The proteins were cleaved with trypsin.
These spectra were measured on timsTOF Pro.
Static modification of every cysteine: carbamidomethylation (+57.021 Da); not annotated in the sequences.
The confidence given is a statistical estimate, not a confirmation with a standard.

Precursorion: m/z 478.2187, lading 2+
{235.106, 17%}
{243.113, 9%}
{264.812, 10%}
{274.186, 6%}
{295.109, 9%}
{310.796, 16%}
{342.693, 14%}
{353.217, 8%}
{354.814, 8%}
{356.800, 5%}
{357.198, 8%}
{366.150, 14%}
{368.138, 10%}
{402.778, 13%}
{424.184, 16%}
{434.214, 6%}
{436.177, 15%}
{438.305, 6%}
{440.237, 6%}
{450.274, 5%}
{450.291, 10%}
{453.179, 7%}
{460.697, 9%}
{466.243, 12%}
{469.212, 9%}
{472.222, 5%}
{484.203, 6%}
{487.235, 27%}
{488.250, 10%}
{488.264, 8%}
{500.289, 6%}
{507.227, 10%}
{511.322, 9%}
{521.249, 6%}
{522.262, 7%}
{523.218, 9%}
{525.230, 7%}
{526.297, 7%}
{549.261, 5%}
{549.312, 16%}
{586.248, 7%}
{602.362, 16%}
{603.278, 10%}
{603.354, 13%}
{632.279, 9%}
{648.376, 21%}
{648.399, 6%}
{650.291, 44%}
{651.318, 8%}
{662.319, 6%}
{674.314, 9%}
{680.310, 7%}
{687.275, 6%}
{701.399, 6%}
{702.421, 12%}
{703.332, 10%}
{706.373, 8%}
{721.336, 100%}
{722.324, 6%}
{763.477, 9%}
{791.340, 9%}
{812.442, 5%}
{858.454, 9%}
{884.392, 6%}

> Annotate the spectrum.
721.336: y6
650.291: y5
487.235: y4
235.106: b2
366.150: AYM internal
703.332: y6-H2O
469.212: b4
632.279: y5-H2O
243.113: y2
884.392: y7

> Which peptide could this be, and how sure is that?
AYAYMLSH
ID confidence: very high

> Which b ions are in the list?
b2 and b4.

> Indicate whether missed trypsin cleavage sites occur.
Missed sites: 0.

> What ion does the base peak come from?
For m/z 721.336, the assignment is y6: the last 6 residues (AYMLSH), charge 1+.

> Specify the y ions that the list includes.
y2, y4, y5, y6 and y7.